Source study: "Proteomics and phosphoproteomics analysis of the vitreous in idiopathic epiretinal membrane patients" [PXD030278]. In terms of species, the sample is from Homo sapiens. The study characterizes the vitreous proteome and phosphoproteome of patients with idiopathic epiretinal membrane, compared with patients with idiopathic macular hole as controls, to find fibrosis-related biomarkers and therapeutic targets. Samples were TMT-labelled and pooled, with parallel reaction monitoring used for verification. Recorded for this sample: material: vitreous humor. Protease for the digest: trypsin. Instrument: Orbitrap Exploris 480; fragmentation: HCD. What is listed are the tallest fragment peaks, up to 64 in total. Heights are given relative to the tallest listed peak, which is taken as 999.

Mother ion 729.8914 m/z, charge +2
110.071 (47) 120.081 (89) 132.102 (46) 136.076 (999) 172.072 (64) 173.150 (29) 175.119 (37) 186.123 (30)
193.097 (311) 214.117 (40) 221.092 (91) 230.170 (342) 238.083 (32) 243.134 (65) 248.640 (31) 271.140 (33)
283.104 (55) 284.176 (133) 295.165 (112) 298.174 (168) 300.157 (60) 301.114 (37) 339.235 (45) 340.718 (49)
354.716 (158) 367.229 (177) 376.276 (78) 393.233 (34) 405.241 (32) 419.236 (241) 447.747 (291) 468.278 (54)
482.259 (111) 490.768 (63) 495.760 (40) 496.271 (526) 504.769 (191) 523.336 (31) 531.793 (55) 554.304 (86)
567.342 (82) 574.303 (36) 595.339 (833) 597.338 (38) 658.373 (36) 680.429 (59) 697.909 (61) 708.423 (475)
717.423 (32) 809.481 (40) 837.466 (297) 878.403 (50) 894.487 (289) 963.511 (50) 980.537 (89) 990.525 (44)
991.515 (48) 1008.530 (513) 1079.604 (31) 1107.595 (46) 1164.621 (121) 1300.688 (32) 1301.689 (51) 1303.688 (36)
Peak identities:
136.076  imm(Y)
595.339  b3
496.271  b2
1008.530  b7
708.423  b4
230.170  whole tag
193.097  internal GY-CO
837.466  b5
447.747  b6(2+)
894.487  b6
419.236  b5(2+)
504.769  b7(2+)
367.229  b1
1164.621  b9
295.165  y2
221.092  internal GY
980.537  a7
554.304  b8(2+)
567.342  a3
243.134  internal LE
172.072  internal GN
300.157  internal LEG
680.429  a4
283.104  internal EGN-H2O
468.278  a2
963.511  y9
110.071  imm(H)
132.102  y1
1107.595  b8
339.235  a1
990.525  b7-H2O
495.760  b7-H2O(2+)
214.117  internal NV
301.114  internal EGN
574.303  b9-NH3(2+)
271.140  internal GNV
1079.604  a8
186.123  internal NV-CO
Ranked matches:
  [TMT6plex]-HEVLEGNVGYL - 0.99
Theoretical neutral mass: 1457.7717 Da
Intensity explained: 82%
Bond coverage: 10 of 10
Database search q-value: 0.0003
From protein: Retinol-binding protein 3 (RBP3, P10745)
Position in protein: 123-133
Neutral mass: 1457.768 Da
Residues the ladder does not order: none